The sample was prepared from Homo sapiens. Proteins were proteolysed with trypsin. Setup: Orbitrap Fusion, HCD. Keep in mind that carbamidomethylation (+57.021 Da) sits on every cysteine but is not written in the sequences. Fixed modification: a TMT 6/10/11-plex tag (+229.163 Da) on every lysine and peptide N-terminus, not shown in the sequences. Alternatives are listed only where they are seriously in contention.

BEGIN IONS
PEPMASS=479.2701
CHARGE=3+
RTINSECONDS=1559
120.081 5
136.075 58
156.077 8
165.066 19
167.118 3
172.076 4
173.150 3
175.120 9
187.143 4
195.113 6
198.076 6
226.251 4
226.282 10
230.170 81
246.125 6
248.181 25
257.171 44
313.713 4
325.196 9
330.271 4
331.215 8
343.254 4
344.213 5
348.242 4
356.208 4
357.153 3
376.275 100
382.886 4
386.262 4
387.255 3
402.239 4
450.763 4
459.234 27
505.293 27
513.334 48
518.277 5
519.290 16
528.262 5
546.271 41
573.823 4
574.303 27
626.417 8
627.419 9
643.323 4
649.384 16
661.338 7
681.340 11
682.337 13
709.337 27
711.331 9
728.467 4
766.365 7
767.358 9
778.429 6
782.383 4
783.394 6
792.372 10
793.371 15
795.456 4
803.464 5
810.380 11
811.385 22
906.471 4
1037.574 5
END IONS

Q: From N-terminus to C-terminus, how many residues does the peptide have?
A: The peptide has 8 residues.

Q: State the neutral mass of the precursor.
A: Subtract 1.00728 from the m/z and multiply the result by 3: 1434.788 Da.

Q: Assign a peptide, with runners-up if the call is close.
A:
- NDSYTLHK | secure, 99%

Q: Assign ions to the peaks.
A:
imm(Y)	136.075
intact tag	230.170
y2²⁺	257.171
y3²⁺	313.713
b1	344.213
y1	376.275
b2	459.234
y2	513.334
a3	518.277
b3-H2O	528.262
b3	546.271
y3	626.417
a4	681.340
b4	709.337
a5	782.383
b5-H2O	792.372
b5	810.380

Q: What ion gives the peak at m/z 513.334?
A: Identity of m/z 513.334: y2 - the last 2 residues (HK), charge 1+.

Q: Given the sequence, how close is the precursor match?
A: The calculated m/z comes out at 479.2697, for an error of +0.8 ppm.

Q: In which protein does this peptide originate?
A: 26S proteasome regulatory subunit 8 (PSMC5, P62195), residues 118 to 125.

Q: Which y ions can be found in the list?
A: y1, y2 and y3.